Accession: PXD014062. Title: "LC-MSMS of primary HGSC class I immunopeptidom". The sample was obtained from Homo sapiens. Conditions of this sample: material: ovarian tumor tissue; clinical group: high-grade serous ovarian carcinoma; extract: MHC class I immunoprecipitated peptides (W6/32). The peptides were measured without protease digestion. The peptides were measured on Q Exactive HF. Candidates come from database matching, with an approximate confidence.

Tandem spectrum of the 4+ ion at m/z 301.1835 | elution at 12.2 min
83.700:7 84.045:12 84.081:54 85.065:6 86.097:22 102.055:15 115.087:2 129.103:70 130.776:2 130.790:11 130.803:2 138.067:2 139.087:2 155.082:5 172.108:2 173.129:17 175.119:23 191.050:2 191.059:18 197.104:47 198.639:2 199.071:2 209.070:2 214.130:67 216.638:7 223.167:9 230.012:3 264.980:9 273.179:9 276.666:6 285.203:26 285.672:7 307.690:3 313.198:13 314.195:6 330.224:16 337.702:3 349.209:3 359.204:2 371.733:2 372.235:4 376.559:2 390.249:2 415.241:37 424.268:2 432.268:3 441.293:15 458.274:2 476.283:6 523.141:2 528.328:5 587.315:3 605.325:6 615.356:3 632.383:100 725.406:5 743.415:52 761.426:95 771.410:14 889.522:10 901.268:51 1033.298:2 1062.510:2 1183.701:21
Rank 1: GRVKESITRR
Confidence: confident
Competing matches: -
Explained intensity: 67% | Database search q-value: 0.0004 | From protein: Filamin-A (FLNA, P21333) | Protein positions: 2138-2147 | Measured neutral mass: 1200.705 Da | Stretches of unproven order: G1-R2, T8-R9
What each peak is: 632.38 y5+, 761.43 y6+, 214.13 b2+, 84.08 Imm-K-NH3, 743.42 y6-H2O+, 197.10 b2-NH3+, 415.24 y3-NH3+, 285.20 a3+, 175.12 y1+, 86.10 Imm-L/I, 441.29 b4+, 102.06 Imm-E, 313.20 b3+, 84.05 Imm-E-H2O, 889.52 y7+, 273.18 y4++, 216.64 y3++, 285.67 b5++, 314.20 y2-NH3+, 276.67 b5-H2O++, 528.33 y4-NH3+, 307.69 y5-H2O++, 615.36 y5-NH3+, 432.27 y3+, 424.27 b4-NH3+, 458.27 int. SITR